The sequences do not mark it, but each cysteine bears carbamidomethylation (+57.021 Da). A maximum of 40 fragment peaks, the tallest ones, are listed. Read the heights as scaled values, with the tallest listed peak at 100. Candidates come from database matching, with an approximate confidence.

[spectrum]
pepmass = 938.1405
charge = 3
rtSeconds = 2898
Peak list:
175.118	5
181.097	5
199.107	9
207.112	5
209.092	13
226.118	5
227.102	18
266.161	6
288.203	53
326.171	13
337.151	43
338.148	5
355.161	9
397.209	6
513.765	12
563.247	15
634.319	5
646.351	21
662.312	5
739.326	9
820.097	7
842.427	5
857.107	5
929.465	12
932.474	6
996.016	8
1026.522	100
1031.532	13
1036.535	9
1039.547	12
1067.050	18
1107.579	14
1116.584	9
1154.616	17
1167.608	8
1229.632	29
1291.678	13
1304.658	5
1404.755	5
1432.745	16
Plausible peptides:
- EPQPEVAAAEEEKLHKPPADSGVDLR (confidence 0.99)
PTMs: none
Mass error: -1.5 ppm
Cleavages seen: 14 of 25
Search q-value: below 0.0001
From protein: Monocarboxylate transporter 4 (SLC16A3, O15427)
Taxon: Homo sapiens
Peak annotations:
| m/z | ion |
|---|---|
| 1026.522 | y10 |
| 288.203 | y2 |
| 337.151 | b3-H2O |
| 1229.632 | y23 2+ |
| 646.351 | y6 |
| 1067.050 | y20 2+ |
| 227.102 | b2 |
| 1154.616 | y11 |
| 563.247 | b5-H2O |
| 1107.579 | y21-H2O 2+ |
| 1291.678 | y12 |
| 1031.532 | y19 2+ |
| 209.092 | b2-H2O |
| 326.171 | internal PEV |
| 513.765 | y10 2+ |
| 929.465 | y9 |
| 355.161 | b3 |
| 199.107 | a2 |
| 1116.584 | y21 2+ |
| 996.016 | y18 2+ |
| 266.161 | internal HK |
| 932.474 | precursor-NH3 3+ |
| 397.209 | internal PEVA |
| 1404.755 | y13 |
| 662.312 | b6-H2O |
| 226.118 | internal PQ |
| 175.118 | y1 |

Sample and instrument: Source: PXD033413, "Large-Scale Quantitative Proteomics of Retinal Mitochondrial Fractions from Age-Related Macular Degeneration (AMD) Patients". Sample species: Homo sapiens. Recorded for this sample: material: retinal pigment epithelium, organelle-enriched fraction; clinical group: early AMD (Minnesota Grading System stage 2). Proteolysis: trypsin. Recorded on Orbitrap Fusion Lumos.